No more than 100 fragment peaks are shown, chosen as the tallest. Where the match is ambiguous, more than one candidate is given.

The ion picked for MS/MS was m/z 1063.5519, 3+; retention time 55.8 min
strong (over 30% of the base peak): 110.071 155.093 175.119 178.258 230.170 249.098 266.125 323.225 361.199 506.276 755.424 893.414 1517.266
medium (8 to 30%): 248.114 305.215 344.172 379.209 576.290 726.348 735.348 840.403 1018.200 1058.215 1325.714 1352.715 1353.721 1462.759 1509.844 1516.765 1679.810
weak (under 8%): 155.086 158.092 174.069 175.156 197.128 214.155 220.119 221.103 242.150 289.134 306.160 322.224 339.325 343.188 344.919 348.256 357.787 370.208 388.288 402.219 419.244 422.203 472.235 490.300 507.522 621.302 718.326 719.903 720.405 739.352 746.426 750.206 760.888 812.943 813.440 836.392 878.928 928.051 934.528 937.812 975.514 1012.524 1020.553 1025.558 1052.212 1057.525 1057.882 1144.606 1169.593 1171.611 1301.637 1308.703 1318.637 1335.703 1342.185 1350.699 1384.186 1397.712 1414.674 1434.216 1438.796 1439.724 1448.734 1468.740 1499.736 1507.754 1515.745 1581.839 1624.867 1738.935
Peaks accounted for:
ion	m/z
y1	175.119
y2	306.160
y3	419.244
y4	506.276
y5	621.302
y6	735.348
y7	836.392
y8	893.414
y9	1325.714
y10	1438.796
y10++	719.903
y11	1509.844
y11++	755.424
y12	1624.867
y12++	812.943
b9++	726.348
b11	1679.810
b11++	840.403
b18++	1342.185
b21++	1507.754
y1-NH3	158.092
y2-NH3	289.134
y3-NH3	402.219
y6-NH3	718.326
y9-NH3	1308.703
y11-H2O++	746.426
y20-NH3++	1301.637
b7-H2O	1144.606
precursor-NH3+++	1057.882
int. QIQ	370.208
imm. H	110.071
intact tag	305.215
y10++ isotope	720.405
precursor-NH3+++ isotope	1058.215
Call: [+304.2071]-HQIQSYTC[+57.0215]EIDALK[+304.2071]GTNDSLMR
How sure: 0.99
Next best: none found
Chemical formula: C123[13C]14H224N34[15N]4O44S2
Monoisotopic mass: 3187.6251 Da
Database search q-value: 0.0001
From protein: Desmin (Des, P31001)
Species: Mus musculus
Neutral mass: 3187.634 Da
Order taken from the database: H1-E9

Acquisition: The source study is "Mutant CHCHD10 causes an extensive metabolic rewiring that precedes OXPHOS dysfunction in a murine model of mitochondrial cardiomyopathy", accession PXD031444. Material from Mus musculus was analysed. Sample details: material: heart. Peptides were generated by digestion with trypsin. These are HCD spectra acquired on Orbitrap Fusion Lumos.